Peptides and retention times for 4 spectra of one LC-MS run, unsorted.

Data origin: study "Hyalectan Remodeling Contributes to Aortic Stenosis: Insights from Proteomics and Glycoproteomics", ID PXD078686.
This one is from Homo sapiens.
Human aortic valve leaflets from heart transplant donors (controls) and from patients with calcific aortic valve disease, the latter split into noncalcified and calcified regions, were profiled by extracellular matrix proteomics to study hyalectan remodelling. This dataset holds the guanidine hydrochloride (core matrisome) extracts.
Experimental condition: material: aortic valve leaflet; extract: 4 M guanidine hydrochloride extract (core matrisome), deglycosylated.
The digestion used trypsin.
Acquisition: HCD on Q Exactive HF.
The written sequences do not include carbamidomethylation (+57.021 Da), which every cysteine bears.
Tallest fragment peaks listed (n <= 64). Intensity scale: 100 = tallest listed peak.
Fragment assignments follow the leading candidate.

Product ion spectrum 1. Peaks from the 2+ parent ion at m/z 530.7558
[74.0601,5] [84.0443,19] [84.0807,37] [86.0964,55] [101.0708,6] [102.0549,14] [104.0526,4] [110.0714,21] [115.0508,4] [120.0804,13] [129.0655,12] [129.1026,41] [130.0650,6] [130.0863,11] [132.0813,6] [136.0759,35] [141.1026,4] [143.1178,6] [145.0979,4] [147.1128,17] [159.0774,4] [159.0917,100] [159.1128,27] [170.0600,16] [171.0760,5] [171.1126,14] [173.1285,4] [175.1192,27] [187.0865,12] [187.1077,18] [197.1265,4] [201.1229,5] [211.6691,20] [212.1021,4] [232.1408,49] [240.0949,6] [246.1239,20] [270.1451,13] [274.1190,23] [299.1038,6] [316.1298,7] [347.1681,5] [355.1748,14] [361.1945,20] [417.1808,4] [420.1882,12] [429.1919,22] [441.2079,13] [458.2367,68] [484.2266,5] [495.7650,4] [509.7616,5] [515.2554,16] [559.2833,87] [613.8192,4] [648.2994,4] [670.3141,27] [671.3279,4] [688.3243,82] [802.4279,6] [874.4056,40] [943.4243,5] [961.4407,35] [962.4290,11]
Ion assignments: 159.09 = imm. W, 559.28 = y5, 688.32 = y6, 458.24 = y4, 232.14 = y2, 874.41 = y7, 961.44 = y8, 670.31 = y6-H2O, 159.11 = a2, 175.12 = y1, 274.12 = internal SW, 429.19 = y7-NH3++, 246.12 = internal SW-CO, 84.04 = imm. E-H2O, 187.11 = b2, 355.17 = b3-H2O, 102.05 = imm. E, 441.21 = y4-NH3, 316.13 = internal WE, 943.42 = y8-H2O, 74.06 = imm. T
Top candidate: VSWETPEGR (99%)
RT (min): 29.6

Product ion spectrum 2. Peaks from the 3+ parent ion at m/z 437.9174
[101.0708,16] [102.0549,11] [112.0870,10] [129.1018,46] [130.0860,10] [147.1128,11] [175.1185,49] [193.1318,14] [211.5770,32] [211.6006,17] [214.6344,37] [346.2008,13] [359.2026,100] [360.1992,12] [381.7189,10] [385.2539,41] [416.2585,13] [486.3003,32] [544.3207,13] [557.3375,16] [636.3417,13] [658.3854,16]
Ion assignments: 359.20 = b3, 175.12 = y1, 385.25 = y3, 486.30 = y4, 557.34 = y5, 658.39 = y6, 193.13 = y3++, 636.34 = b6-H2O, 112.09 = imm. R-NH3
Top candidate: RTTPPTTATPIR (99%)
RT (min): 13.4

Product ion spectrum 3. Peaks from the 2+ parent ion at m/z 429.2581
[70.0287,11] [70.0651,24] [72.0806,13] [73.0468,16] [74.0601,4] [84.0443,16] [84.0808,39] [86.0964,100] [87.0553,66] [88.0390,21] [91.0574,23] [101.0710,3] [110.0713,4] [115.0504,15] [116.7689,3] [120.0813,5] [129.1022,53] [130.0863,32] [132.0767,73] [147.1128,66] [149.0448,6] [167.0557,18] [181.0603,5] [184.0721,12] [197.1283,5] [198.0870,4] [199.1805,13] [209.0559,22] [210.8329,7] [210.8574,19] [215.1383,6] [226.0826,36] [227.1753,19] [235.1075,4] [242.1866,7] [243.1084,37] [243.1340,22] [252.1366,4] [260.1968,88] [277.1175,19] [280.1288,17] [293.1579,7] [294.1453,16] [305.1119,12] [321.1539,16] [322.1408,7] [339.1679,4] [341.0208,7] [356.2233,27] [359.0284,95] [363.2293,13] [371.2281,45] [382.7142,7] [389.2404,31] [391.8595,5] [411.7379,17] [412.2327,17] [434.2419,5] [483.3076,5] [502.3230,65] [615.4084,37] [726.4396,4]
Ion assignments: 86.10 = imm. L/I, 260.20 = y2, 147.11 = y1, 87.06 = a1, 502.32 = y4, 129.10 = y1-H2O, 371.23 = y3-H2O, 84.08 = imm. K-NH3, 615.41 = y5, 243.11 = b2, 226.08 = b2-NH3, 130.09 = y1-NH3, 389.24 = y3, 243.13 = internal IE, 227.18 = internal LI, 84.04 = imm. E-H2O, 363.23 = y6-H2O++, 199.18 = internal LI-CO, 242.19 = y2-H2O, 215.14 = internal IE-CO, 339.17 = b3-NH3, 726.44 = y6-NH3, 101.07 = imm. Q
Top candidate: NQLIELK (99%)
RT (min): 35.8

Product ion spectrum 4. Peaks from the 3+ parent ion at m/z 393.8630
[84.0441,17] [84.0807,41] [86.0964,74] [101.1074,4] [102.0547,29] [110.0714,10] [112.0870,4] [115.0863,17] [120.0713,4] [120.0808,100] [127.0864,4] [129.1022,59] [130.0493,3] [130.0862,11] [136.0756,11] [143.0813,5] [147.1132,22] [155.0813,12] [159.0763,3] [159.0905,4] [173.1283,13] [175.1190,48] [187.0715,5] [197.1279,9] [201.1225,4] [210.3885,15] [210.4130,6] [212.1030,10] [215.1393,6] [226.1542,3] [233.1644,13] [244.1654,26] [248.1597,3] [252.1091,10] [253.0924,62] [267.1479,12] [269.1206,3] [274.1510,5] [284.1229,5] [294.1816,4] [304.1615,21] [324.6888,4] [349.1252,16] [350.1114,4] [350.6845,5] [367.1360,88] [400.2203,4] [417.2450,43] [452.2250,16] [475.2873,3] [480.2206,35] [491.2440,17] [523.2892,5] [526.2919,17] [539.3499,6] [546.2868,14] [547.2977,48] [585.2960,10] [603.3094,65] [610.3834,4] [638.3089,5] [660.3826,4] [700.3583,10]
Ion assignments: 367.14 = b3, 86.10 = imm. L/I, 603.31 = y5, 253.09 = b2, 175.12 = y1, 417.25 = y3, 480.22 = b4, 102.05 = imm. E, 304.16 = y2, 84.04 = imm. E-H2O, 452.23 = a4, 349.13 = b3-H2O, 546.29 = y4, 155.08 = internal PG, 252.11 = internal HN, 110.07 = imm. H, 585.30 = y5-H2O, 700.36 = y6, 350.68 = y6++, 284.12 = internal PGE, 187.07 = internal GE, 112.09 = imm. R-NH3, 400.22 = y3-NH3, 350.11 = b3-NH3, 127.09 = internal PG-CO, 159.08 = internal GE-CO
Top candidate: DHNIPGELER (99%)
RT (min): 22.7